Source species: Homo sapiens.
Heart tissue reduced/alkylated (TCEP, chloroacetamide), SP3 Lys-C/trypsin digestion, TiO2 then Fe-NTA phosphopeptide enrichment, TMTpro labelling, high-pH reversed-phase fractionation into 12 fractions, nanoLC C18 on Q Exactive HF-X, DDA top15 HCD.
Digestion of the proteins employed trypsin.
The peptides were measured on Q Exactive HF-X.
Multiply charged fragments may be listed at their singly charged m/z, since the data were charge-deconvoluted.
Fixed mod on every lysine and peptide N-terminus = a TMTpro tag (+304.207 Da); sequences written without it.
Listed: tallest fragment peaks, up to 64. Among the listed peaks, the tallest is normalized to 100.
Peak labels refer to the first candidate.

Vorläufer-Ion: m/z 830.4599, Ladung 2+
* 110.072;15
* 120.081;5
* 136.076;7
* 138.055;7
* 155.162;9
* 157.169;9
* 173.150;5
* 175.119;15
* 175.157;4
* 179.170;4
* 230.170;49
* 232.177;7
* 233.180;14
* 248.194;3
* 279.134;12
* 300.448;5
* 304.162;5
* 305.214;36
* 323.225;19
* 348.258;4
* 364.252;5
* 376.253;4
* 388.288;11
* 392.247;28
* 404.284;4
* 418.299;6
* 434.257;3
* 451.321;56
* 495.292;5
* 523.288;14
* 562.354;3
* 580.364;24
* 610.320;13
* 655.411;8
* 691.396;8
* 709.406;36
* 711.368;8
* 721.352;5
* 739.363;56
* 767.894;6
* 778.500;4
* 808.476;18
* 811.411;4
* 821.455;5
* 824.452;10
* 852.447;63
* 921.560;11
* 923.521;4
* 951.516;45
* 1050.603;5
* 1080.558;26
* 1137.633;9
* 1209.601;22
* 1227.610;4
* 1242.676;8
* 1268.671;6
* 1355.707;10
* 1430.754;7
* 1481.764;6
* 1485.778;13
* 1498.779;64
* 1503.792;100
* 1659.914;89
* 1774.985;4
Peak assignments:
m/z 451.321: y1
m/z 580.364: y2
m/z 709.406: y3
m/z 808.476: y4
m/z 921.560: y5
m/z 1050.603: y6
m/z 1137.633: y7
m/z 1268.671: y8
m/z 392.247: b1
m/z 523.288: b2
m/z 610.320: b3
m/z 739.363: b4
m/z 852.447: b5
m/z 951.516: b6
m/z 1080.558: b7
m/z 1209.601: b8
m/z 562.354: y2-H2O
m/z 691.396: y3-H2O
m/z 721.352: b4-H2O
m/z 364.252: a1
m/z 495.292: a2
m/z 711.368: a4
m/z 824.452: a5
m/z 923.521: a6
m/z 821.455: prec-H2O²⁺
m/z 1659.914: prec
m/z 305.214: intact tag
Best candidate: SMSELVEEK
Reliability: secure, 99%
Monoisotopic mass: 1658.9046 Da; Precursor error: +0.4 ppm; Explained intensity: 57%; Cleavages seen: 8 of 8; Protein match: Isoform 2 of A-kinase anchor protein SPHKAP (SPHKAP, Q2M3C7-2); Protein's organism: Homo sapiens; Stretches of unproven order: none